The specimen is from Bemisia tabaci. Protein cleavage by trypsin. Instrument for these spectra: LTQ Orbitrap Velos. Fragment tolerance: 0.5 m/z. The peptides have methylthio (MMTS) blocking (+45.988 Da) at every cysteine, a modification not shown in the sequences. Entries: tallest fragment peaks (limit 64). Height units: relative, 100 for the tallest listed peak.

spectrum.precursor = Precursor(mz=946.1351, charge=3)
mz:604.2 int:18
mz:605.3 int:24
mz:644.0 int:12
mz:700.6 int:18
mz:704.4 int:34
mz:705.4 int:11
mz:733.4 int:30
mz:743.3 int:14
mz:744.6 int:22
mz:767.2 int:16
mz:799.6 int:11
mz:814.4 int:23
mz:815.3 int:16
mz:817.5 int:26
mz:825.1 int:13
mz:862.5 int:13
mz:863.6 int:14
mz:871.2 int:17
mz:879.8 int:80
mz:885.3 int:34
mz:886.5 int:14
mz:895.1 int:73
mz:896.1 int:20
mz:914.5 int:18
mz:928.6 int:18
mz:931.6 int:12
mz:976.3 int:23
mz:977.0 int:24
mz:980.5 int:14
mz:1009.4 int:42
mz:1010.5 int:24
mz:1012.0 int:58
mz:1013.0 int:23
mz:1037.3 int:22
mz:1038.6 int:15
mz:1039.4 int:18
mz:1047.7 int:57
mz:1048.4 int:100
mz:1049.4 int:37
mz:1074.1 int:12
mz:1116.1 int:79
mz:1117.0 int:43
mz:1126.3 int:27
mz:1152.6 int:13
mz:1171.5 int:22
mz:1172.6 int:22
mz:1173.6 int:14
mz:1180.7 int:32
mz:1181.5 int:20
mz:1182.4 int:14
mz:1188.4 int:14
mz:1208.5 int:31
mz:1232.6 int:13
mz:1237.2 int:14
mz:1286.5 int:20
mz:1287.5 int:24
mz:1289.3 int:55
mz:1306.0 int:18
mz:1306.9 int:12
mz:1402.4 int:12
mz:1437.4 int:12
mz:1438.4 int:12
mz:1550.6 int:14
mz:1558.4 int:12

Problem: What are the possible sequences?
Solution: AEYIEHAAYPYEINYFEKPYVVK
Assignment confidence: 99%

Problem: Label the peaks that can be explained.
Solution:
y5 605.3
y6 733.4
y7 862.5
y8 1009.4
y9 1172.6
y10 1286.5
y10^2 644.0
y11^2 700.6
y14^2 895.1
y15^2 977.0
y16^2 1012.0
y17^2 1047.7
y18^2 1116.1
y19^2 1180.7
y20^2 1237.2
y21^3 879.8
b6 743.3
b7 814.4
b8 885.3
b9 1048.4
b13 1550.6
b15^2 914.5
y17-H2O^2 1038.6
y18^3 or b18^3 744.6
y8+i 1010.5
b9+i 1049.4
y9+i 1173.6

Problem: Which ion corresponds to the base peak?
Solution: At m/z 1048.4: b9, corresponding to the first 9 residues (AEYIEHAAY), charge 1+.

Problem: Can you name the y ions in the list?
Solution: y5, y6, y7, y8, y9, y10, y11, y14, y15, y16, y17, y18, y19, y20 and y21.

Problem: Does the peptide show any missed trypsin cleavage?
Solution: It has none.

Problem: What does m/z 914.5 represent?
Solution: The peak at m/z 914.5 is assigned to b15^2, which represents the first 15 residues (AEYIEHAAYPYEINY), charge 2+.